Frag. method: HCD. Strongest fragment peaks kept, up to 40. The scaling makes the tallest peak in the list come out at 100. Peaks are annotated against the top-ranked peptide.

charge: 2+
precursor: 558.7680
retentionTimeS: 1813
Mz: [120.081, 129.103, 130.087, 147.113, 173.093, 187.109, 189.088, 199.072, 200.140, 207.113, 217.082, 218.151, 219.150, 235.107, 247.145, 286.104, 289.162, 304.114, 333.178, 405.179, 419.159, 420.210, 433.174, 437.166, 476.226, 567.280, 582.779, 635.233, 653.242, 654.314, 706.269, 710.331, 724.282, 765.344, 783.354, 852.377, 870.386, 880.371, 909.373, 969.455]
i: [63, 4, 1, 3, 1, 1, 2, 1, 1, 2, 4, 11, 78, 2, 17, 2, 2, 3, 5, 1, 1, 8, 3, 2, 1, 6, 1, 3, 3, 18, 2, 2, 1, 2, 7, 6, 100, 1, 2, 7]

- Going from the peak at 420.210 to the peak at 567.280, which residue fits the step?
  Spacing 147.070 -> phenylalanine (F), residue mass 147.068.

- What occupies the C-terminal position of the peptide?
  It is lysine (K).

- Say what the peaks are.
  147.113 -> y1; 218.151 -> y2; 333.178 -> y3; 420.210 -> y4; 567.280 -> y5; 654.314 -> y6; 783.354 -> y7; 870.386 -> y8; 969.455 -> y9; 247.145 -> b2; 129.103 -> y1-H2O; 130.087 -> y1-NH3; 200.140 -> y2-H2O; 765.344 -> y7-H2O; 852.377 -> y8-H2O; 476.226 -> y9-H2O^2; 219.150 -> a2; 187.109 -> int VS; 189.088 -> int SE-CO; 199.072 -> int SE-H2O; 207.113 -> int SF-CO; 217.082 -> int SE; 235.107 -> int SF; 286.104 -> int SES-H2O; 304.114 -> int SES; 437.166 -> int SFSD; 120.081 -> imm(F)

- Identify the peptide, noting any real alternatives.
  FVSESFSDAK
Conf.: 99%

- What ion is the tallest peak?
  The m/z 870.386 peak is y8, meaning the last 8 residues (SESFSDAK), charge 1+.

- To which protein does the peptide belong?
  Tyrosine 3-monooxygenase (TH, P07101), residues 463 to 472.

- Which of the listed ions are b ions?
  b2.